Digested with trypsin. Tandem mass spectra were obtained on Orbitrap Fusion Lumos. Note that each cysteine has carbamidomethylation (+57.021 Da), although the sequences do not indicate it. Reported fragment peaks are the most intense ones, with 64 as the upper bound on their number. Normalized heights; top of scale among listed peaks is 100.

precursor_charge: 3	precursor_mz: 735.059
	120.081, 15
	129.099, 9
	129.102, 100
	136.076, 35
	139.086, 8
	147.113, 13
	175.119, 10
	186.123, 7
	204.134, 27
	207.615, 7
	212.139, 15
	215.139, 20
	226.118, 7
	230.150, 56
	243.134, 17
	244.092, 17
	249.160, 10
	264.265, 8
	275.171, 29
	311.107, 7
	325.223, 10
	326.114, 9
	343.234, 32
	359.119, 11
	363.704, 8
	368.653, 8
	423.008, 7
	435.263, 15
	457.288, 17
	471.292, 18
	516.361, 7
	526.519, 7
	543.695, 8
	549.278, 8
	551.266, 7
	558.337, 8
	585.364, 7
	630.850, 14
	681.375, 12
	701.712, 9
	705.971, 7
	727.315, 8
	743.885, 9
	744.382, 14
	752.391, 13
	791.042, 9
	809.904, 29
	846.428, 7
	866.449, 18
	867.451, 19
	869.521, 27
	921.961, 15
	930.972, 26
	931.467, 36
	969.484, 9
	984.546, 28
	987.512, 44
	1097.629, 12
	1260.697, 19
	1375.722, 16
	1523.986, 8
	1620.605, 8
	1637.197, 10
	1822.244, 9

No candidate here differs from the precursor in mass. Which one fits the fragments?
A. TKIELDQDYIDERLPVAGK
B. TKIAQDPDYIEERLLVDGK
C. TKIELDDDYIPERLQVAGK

The answer is A. Per candidate, the matched b and y ions number 19 for A, 6 for B and 11 for C.

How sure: high, 99%
Peaks accounted for: 147.113 (y1); 204.134 (y2); 275.171 (y3); 471.292 (y5); 869.521 (y8); 435.263 (y8^2); 984.546 (y9); 1097.629 (y10); 1260.697 (y11); 630.850 (y11^2); 1375.722 (y12); 752.391 (y13^2); 809.904 (y14^2); 866.449 (y15^2); 930.972 (y16^2); 987.512 (y17^2); 230.150 (b2); 343.234 (b3); 585.364 (b5); 129.102 (y1-H2O); 186.123 (y2-H2O); 743.885 (y13-NH3^2); 921.961 (y16-H2O^2); 212.139 (b2-H2O); 325.223 (b3-H2O); 215.139 (int(IE-CO)); 243.134 (int(IE)); 244.092 (int(DQ)); 359.119 (int(DQD)); 136.076 (immonium Y); 744.382 (y13-NH3^2 M+1); 931.467 (y16^2 M+1)